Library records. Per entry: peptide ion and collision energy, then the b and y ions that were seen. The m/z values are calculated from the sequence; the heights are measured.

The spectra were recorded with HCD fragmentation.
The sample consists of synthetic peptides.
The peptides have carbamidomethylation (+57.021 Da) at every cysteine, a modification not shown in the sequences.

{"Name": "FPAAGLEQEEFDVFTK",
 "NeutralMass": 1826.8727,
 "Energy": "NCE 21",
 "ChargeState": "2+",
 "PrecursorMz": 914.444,
 "MZ": [147.113,245.128,248.160,316.166,387.203,395.229,444.224,494.297,557.308,609.324,686.351,692.835,756.393,756.864,792.383,814.409,840.909,885.435,943.452,1014.478,1072.495,1142.536,1219.563,1271.579,1334.590,1384.663,1433.658,1441.685,1512.722,1580.727,1583.759,1681.774],
 "rel_int": [20,38,47,53,58,67,16,49,52,16,36,2,15,9,22,16,100,22,15,23,11,30,7,47,25,12,22,44,25,8,19,5],
 "ion": ["y1","b2","y2","b3","b4","y3","b5","y4","b6","y5","b7","y11++","y6","y13++","y14++","b8","y15++","y7","b9","y8","b10","y9","b11","y10","b12","y11","b13","y12","y13","b14","y14","b15"]}

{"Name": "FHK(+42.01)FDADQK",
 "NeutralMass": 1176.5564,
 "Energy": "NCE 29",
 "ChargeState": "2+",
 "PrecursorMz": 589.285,
 "MZ": [147.113,275.171,285.135,390.198,455.240,461.235,515.751,576.262,717.336,723.331,788.373,893.436,903.400,1031.458],
 "rel_int": [37,44,100,7,43,20,77,6,16,37,7,76,35,6],
 "ion": ["y1","y2","b2","y3","b3","y4","y8++","y5","b5","y6","b6","y7","b7","b8"]}

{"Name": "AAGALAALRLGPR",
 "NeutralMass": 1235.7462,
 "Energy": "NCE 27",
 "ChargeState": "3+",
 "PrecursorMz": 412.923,
 "MZ": [143.081,200.103,271.140,391.753,427.272,483.814,519.333,547.843,583.362],
 "rel_int": [9,4,1,3,12,15,9,100,19],
 "ion": ["b2","b3","b4","y7++","y8++","y9++","y10++","y11++","y12++"]}

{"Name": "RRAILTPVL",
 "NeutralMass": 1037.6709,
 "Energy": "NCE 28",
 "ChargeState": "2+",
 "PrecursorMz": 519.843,
 "MZ": [132.102,231.170,328.223,356.235,404.761,429.271,454.295,497.331,610.415,711.462],
 "rel_int": [8,3,32,21,11,8,100,4,6,4],
 "ion": ["y1","y2","y3","b6++","b7++","y4","b8++","b4","b5","b6"]}

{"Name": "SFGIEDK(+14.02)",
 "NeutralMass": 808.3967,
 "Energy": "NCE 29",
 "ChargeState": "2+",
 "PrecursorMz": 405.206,
 "MZ": [161.128,235.108,276.155,292.129,361.690,405.198,518.282,575.304,722.372],
 "rel_int": [13,9,21,4,2,17,7,100,5],
 "ion": ["y1","b2","y2","b3","y6++","y3","y4","y5","y6"]}

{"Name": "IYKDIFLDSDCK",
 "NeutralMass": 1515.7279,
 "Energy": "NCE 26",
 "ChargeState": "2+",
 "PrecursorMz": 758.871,
 "MZ": [147.113,277.155,307.143,405.250,422.170,509.202,520.277,620.798,624.229,633.361,702.329,737.313,780.429,884.382,893.513,997.466,1008.540,1112.493,1210.599,1240.588],
 "rel_int": [3,15,43,6,4,26,32,100,25,19,42,25,16,66,9,28,9,64,14,36],
 "ion": ["y1","b2","y2","b3","y3","y4","b4","y10++","y5","b5","y11++","y6","b6","y7","b7","y8","b8","y9","b10","y10"]}

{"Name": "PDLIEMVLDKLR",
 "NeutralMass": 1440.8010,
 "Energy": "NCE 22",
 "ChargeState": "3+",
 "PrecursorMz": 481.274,
 "MZ": [213.087,322.708,326.171,437.763,502.284,531.325,558.826,568.298,615.368,644.409,672.881,699.338],
 "rel_int": [38,25,12,12,25,38,38,12,75,38,100,25],
 "ion": ["b2","y5++","b3","y7++","y8++","y4","y9++","b5","y10++","y5","y11++","b6"]}

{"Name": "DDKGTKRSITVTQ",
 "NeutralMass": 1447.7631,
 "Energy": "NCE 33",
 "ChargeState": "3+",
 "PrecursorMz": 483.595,
 "MZ": [147.076,231.061,248.124,359.156,416.178,501.272,551.796,601.330,651.854],
 "rel_int": [100,3,42,1,2,5,20,30,16],
 "ion": ["y1","b2","y2","b3","b4","b9++","b10++","b11++","b12++"]}

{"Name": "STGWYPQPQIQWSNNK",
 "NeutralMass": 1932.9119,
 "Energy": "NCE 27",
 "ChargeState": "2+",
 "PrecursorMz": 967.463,
 "MZ": [147.113,246.108,261.156,375.199,432.188,462.231,557.786,595.251,648.310,670.341,751.873,776.369,820.362,889.453,1017.511,1045.474,1114.564,1158.558,1242.623,1286.616,1339.675,1502.739],
 "rel_int": [2,2,2,4,25,12,3,27,10,25,23,12,7,5,1,1,55,1,3,2,100,13],
 "ion": ["y1","b3","y2","y3","b4","y4","y9++","b5","y5","y11++","y12++","y6","b7","y7","y8","b9","y9","b10","y10","b11","y11","y12"]}

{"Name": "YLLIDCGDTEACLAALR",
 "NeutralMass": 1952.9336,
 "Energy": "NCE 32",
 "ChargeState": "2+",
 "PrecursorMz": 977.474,
 "MZ": [175.119,277.155,288.203,359.240,390.239,430.277,543.361,703.392,774.429,782.858,903.472,1004.519,1119.546,1176.568,1336.598,1451.625,1564.709,1677.793],
 "rel_int": [14,100,8,11,34,13,6,9,20,4,12,19,8,34,28,64,17,6],
 "ion": ["y1","b2","y2","y3","b3","y4","y5","y6","y7","y14++","y8","y9","y10","y11","y12","y13","y14","y15"]}

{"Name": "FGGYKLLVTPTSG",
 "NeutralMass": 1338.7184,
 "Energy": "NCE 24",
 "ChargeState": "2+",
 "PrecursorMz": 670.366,
 "MZ": [163.071,205.097,262.119,264.119,361.172,425.182,462.219,490.284,538.811,553.277,561.288,589.334,632.850,666.361,674.372,779.445,878.513,915.551,979.561,1135.636,1177.662],
 "rel_int": [16,3,2,5,100,2,44,5,4,3,3,10,3,5,1,11,41,2,75,1,7],
 "ion": ["y2","b2","b3","y3","y4","b4","y5","b9++","b10++","b5","y6","b11++","b12++","b6","y7","b7","b8","y9","b9","y11","b11"]}

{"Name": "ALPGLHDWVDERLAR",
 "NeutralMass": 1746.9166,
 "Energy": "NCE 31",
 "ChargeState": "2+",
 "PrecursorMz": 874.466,
 "MZ": [175.119,185.128,246.156,339.203,359.240,452.287,515.341,522.783,580.296,589.346,644.384,648.826,695.349,704.373,705.368,733.879,759.411,782.405,838.947,858.479,890.452,989.520,1044.558,1104.547,1159.585,1233.590,1296.644,1389.691,1563.803,1573.812],
 "rel_int": [14,2,2,4,3,2,6,11,3,5,35,11,2,20,6,1,3,100,4,2,2,2,22,13,4,2,2,2,1,3],
 "ion": ["y1","b2","y2","b4","y3","b5","y4","y8++","y9++","b6","y5","y10++","b12++","b7","y11++","y12++","y6","y13++","y14++","y7","b8","b9","y8","b10","y9","b11","y10","b12","y13","b14"]}

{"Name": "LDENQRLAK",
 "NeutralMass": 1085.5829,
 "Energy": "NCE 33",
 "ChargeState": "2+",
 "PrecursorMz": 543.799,
 "MZ": [147.113,218.150,229.118,378.685,429.743,487.257,487.335,615.394,729.437,756.363,858.479,940.485,973.506],
 "rel_int": [95,27,58,23,72,89,21,23,61,44,76,60,100],
 "ion": ["y1","y2","b2","b6++","y7++","y8++","y4","y5","y6","b6","y7","b8","y8"]}

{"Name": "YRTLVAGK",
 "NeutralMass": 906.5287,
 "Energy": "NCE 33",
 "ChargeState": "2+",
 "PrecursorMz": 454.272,
 "MZ": [147.113,204.134,244.166,275.171,421.219,534.303,633.372,704.409,761.430],
 "rel_int": [100,43,33,32,9,28,49,50,46],
 "ion": ["y1","y2","y5++","y3","b3","b4","b5","b6","b7"]}